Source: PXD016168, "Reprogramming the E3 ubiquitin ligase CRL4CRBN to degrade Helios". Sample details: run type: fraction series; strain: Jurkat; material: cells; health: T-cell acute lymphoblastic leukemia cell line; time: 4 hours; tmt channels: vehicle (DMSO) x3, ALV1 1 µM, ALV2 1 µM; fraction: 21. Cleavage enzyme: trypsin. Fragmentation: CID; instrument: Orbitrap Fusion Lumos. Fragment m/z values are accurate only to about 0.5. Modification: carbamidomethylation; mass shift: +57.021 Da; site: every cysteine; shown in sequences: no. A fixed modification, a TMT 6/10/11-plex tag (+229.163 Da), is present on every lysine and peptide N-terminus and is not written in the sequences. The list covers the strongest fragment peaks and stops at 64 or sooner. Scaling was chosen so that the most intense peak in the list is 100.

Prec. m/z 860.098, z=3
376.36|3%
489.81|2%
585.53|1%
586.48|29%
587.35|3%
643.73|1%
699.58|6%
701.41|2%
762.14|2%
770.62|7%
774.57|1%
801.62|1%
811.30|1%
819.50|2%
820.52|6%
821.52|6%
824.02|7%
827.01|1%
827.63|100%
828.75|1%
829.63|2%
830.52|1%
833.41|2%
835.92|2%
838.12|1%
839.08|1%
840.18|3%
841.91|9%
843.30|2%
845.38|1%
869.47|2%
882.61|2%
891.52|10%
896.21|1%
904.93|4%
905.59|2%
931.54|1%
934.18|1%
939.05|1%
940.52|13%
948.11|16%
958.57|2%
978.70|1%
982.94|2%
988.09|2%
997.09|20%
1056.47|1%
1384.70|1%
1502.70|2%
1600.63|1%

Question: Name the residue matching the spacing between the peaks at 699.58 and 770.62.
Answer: The two peaks differ by 71.04; this matches alanine (A), residue mass 71.04.

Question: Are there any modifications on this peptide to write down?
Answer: Yes, this peptide carries phosphorylation on S5.

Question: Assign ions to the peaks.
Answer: 376.36 y1; 586.48 y3; 699.58 y4; 770.62 y5; 762.14 y12++; 1384.70 b9; 904.93 b13++; 940.52 b14++; 820.52 b12-H3PO4++; 891.52 b14-H3PO4++; 948.11 b15-H3PO4++; 827.63 precursor-H3PO4+++

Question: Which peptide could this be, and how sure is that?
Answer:
* HEFMS[Phospho]DTNLSEHAAIPLK 85%